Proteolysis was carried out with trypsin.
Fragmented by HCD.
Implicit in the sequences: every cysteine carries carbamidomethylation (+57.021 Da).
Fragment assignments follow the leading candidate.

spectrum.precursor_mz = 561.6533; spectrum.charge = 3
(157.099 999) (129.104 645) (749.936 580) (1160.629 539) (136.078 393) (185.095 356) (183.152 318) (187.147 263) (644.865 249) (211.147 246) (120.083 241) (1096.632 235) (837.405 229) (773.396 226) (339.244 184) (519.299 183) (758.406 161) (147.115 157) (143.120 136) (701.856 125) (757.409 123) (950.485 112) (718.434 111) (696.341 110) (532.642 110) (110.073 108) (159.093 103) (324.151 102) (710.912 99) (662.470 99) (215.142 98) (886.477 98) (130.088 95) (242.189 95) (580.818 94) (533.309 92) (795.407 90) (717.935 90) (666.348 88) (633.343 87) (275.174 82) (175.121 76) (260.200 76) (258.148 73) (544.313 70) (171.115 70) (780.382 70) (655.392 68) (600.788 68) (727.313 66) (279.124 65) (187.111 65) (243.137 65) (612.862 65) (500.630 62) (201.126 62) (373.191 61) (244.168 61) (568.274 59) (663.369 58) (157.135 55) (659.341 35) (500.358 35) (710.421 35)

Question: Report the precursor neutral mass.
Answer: First m/z − 1.00728, then × 3: 1681.938 Da.

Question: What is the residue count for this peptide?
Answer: It contains 15 residues.

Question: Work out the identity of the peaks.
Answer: y1 (147.115) | y2 (275.174) | y4 (519.299) | y5 (633.343) | y6 (780.382) | y7 (837.405) | y8 (950.485) | y10 (1160.629) | y10^2+ (580.818) | y11^2+ (644.865) | y13^2+ (749.936) | y14^3+ (532.642) | b2 (185.095) | y1-H2O (129.104) | y1-NH3 (130.088) | y2-NH3 (258.148) | y10-CH4SO (1096.632) | y13-CH4SO^2+ (717.935) | a2 (157.099) | internal LG-CO (143.120) | internal LG (171.115) | internal PI-CO (183.152) | internal PI (211.147) | internal IK (242.189) | internal PIK (339.244) | internal PFQ (373.191) | internal PIKPLL (662.470) | imm(F) (120.083) | y13-CH4SO^2+ M+1 (718.434)

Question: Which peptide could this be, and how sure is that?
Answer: SPPIKPLLGM(ox)NPFQK (prob. 0.99)